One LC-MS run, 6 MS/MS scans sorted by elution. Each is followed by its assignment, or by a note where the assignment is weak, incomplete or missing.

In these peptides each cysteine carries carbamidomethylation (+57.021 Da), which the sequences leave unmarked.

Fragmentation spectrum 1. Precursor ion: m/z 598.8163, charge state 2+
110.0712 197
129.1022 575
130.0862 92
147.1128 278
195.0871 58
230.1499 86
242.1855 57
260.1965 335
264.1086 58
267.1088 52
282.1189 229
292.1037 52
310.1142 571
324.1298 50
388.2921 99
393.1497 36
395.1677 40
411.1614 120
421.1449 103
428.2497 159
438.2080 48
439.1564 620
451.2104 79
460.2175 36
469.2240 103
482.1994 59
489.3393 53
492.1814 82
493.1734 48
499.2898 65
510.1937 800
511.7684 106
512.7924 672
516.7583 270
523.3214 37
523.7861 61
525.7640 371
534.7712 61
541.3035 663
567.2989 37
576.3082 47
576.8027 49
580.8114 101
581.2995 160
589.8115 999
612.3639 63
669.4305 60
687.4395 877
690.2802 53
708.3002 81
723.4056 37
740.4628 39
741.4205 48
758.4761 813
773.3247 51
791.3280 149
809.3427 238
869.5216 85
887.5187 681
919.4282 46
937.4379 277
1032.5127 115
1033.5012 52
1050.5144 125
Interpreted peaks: no assignments
Proposed peptide: unidentified
Observed mass: 1195.618 Da

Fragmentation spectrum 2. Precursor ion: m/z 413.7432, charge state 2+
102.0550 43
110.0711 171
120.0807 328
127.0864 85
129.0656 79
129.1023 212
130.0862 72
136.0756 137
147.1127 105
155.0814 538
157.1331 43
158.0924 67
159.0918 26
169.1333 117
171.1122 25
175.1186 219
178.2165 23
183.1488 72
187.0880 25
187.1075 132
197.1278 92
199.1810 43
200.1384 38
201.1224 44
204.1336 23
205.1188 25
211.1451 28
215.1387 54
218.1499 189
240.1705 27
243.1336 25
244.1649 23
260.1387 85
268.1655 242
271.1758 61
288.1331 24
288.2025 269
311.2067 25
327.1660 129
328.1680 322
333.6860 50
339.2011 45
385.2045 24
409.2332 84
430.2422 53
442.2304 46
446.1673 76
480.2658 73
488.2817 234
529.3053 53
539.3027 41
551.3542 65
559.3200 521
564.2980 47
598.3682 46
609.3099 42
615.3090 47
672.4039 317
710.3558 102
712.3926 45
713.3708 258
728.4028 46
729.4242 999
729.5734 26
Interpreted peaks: no assignments
Proposed peptide: no reliable match
Observed mass: 825.472 Da

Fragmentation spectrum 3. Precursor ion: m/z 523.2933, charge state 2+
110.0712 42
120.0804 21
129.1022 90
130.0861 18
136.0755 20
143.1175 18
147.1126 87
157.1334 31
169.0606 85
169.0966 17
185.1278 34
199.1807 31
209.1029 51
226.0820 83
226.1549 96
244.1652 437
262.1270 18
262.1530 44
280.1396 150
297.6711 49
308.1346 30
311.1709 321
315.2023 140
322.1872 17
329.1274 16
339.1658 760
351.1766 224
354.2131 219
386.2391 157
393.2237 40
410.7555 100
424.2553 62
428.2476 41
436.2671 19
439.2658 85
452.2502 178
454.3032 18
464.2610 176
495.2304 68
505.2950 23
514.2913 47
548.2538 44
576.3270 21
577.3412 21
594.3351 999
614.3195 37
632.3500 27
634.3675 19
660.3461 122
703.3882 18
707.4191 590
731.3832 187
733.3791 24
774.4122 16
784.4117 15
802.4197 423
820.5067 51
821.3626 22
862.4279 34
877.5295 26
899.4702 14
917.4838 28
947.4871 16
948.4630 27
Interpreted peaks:
* 147.1126 = y1 +K
* 244.1652 = y2 +P
* 802.4197 = b7
* 899.4702 = b8 +P
* 129.1022 = y1-H2O
* 130.0861 = y1-NH3
* 226.1549 = y2-H2O
* 169.0606 = b2-NH3
* 784.4117 = b7-H2O
* 514.2913 = precursor-H2O(2+)
* 120.0804 = immonium F
Proposed peptide: QGEARFLPK (probable)
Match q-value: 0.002
Observed mass: 1044.572 Da

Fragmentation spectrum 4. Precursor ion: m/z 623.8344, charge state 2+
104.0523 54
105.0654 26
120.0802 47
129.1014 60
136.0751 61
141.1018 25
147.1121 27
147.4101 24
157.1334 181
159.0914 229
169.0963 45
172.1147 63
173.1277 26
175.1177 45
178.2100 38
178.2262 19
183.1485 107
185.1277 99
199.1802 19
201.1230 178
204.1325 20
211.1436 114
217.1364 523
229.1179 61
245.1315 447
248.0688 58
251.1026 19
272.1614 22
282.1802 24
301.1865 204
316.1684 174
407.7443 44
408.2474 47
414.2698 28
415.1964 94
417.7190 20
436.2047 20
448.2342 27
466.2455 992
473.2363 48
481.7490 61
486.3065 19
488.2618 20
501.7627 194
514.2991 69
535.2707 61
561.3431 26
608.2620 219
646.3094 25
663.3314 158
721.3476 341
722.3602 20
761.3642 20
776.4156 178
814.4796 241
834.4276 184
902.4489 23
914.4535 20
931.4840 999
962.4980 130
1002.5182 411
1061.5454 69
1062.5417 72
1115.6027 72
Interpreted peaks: no assignments
Proposed peptide: unknown
Observed mass: 1245.654 Da

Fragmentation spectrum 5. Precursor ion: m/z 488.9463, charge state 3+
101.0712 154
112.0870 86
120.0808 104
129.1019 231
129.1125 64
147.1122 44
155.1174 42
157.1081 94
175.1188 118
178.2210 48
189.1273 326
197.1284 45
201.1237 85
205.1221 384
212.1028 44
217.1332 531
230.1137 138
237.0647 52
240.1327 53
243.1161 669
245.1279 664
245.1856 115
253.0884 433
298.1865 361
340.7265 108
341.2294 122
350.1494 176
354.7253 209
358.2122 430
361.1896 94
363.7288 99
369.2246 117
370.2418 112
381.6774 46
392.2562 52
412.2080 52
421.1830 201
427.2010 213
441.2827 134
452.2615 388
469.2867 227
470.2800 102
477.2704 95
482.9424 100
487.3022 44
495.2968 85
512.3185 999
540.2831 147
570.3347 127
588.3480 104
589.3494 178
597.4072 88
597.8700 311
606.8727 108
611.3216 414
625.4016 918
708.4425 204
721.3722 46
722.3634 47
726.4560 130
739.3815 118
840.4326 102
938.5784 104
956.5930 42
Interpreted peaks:
* 147.1122 = y1 +K
* 341.2294 = b3 +QVL
* 469.2867 = b4 +Q
* 129.1019 = y1-H2O
* 722.3634 = y7-NH3
* 452.2615 = b4-NH3
* 101.0712 = a1
* 441.2827 = a4
* 482.9424 = precursor-H2O(3+)
* 120.0808 = immonium F
Proposed peptide: QVLQKEGALGFFK (possible)
Observed mass: 1463.817 Da

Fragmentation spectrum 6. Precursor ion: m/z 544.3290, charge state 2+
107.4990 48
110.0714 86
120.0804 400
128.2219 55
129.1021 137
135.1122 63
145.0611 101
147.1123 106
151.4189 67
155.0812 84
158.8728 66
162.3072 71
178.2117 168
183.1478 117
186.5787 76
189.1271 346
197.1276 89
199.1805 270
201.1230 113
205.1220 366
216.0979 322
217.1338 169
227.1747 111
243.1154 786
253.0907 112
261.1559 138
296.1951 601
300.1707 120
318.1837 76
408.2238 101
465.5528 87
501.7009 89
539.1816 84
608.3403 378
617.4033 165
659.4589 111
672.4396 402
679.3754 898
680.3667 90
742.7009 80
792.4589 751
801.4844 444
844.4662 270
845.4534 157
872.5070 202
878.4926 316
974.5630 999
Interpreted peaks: no assignments
Proposed peptide: not identified
Observed mass: 1086.643 Da

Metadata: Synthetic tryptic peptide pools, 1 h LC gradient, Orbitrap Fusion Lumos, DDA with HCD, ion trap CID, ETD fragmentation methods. The sample: run type: standard; material: synthetic tryptic peptide pool. Fragmentation mode: HCD. These are synthetic peptides, not a digest.